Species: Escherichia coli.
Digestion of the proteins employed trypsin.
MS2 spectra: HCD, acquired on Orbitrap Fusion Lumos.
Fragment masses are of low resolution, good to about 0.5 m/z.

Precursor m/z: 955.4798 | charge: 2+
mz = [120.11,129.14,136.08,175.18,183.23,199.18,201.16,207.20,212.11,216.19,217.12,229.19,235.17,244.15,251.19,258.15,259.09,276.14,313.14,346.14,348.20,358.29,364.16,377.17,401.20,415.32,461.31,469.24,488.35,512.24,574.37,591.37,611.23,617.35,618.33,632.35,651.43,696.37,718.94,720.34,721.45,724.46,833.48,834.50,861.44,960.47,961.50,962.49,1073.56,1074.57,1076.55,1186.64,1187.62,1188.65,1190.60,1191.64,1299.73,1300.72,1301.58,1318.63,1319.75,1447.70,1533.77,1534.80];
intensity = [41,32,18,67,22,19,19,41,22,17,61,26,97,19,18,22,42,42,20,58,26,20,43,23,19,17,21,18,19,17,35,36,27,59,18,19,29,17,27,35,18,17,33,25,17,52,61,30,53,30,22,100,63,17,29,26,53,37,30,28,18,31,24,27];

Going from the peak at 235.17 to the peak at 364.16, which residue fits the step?
Peak-to-peak difference 128.99; matches glutamate (E), residue mass 129.04.

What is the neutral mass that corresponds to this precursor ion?
With 1.00728 as the proton mass, (m/z − 1.00728) × 2 = 1908.945 Da.

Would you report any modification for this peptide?
Modified: yes (oxidation to kynurenine on W12).

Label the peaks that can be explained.
175.18	y1+
207.20	a2+
217.12	b2-H2O+
235.17	b2+
346.14	b3-H2O+
364.16	b3+
401.20	y3+
574.37	b5-H2O+ or y4-NH3+
591.37	y4+
720.34	b6+ or y5+
724.46	y11++
833.48	y6+
961.50	y7+
962.49	y7+ iso1
1076.55	y8+
1190.60	b10+ or y9+
1318.63	y10+
1447.70	y11+

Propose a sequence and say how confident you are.
1) FSEVEQNDKLEW(+3.99)LIR - 90%

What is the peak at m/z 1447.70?
m/z 1447.70, ion y11+, the last 11 residues (EQNDKLEWLIR), charge 1+.

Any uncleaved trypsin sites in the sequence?
Missed after K9; count 1.

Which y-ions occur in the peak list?
y1, y3, y4, y6, y7, y8, y10 and y11.